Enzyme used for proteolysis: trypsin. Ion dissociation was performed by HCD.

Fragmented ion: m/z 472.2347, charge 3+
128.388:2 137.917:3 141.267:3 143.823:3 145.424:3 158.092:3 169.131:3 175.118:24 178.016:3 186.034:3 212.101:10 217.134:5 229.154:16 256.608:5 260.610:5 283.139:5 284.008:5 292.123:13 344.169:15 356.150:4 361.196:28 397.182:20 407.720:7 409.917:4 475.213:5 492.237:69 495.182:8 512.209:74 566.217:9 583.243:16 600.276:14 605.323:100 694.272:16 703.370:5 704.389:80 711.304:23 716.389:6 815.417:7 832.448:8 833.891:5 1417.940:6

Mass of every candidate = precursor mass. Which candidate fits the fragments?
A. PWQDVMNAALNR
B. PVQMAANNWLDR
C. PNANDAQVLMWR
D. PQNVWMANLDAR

PNANDAQVLMWR, labeled C. Matched ions (b and y): 1 for A, 1 for B, 12 for C and 1 for D.

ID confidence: 99%
Fragment ions: y_1-NH3 at 158.09 | y_1 at 175.12 | b_2 at 212.10 | b_3 at 283.14 | y_2-NH3 at 344.17 | y_2 at 361.20 | b_4 at 397.18 | y_3-NH3 at 475.21 | y_3 at 492.24 | b_5-NH3 at 495.18 | b_5 at 512.21 | b_6-NH3 at 566.22 | b_6 at 583.24 | y_4 at 605.32 | b_7-NH3 at 694.27 | y_5 at 704.39 | b_7 at 711.30 | y_6-NH3 at 815.42 | y_6 at 832.45